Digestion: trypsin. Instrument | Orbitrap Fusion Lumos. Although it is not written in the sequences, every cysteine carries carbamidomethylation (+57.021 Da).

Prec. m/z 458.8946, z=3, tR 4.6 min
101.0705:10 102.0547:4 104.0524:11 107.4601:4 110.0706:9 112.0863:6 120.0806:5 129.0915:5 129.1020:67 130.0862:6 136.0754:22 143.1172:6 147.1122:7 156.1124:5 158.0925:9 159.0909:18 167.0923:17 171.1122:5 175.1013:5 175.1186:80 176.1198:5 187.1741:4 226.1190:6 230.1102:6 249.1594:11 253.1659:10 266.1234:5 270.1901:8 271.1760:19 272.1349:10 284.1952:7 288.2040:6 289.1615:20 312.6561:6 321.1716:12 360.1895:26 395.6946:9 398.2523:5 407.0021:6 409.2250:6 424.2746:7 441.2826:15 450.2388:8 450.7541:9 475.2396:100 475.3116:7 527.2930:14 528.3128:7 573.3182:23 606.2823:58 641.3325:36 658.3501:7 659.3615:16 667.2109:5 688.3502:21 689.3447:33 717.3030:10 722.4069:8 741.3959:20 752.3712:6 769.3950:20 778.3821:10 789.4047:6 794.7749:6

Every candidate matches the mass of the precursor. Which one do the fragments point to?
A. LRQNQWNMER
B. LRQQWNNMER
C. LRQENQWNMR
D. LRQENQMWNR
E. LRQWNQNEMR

Candidate D, LRQENQMWNR.

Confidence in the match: very strong
Fragment annotation:
* 175.1186 = y1
* 289.1615 = y2
* 475.2396 = y3
* 606.2823 = y4
* 270.1901 = b2
* 398.2523 = b3
* 527.2930 = b4
* 641.3325 = b5
* 321.1716 = b5++
* 769.3950 = b6
* 158.0925 = y1-NH3
* 272.1349 = y2-NH3
* 253.1659 = b2-NH3
* 312.6561 = b5-NH3++
* 752.3712 = b6-NH3
* 741.3959 = a6
* 101.0705 = Q immonium
* 102.0547 = E immonium
* 104.0524 = M immonium
* 112.0863 = R-NH3 immonium
* 159.0909 = W immonium
* 176.1198 = y1 iso1